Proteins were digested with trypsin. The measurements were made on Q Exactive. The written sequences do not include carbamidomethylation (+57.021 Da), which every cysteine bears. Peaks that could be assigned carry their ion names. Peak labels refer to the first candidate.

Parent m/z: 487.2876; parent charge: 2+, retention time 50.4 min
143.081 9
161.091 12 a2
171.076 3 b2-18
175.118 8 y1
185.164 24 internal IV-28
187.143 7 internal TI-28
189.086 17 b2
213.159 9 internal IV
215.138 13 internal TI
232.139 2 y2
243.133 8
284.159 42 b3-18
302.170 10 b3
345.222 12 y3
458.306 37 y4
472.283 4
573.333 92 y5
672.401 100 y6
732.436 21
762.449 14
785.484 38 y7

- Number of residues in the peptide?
  Peptide length = 9 residues.

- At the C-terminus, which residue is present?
  Residue: arginine (R).

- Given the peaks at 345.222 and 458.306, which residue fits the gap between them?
  That is a gap of 113.084, so it matches leucine or isoleucine (L/I) (residue mass 113.084).

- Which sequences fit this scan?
  * STIVDIIGR	99%

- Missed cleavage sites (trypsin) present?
  Missed sites: 0.

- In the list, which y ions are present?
  y1, y2, y3, y4, y5, y6 and y7.

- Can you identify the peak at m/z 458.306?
  You are looking at y4 at m/z 458.306, which corresponds to the last 4 residues (IIGR), charge 1+.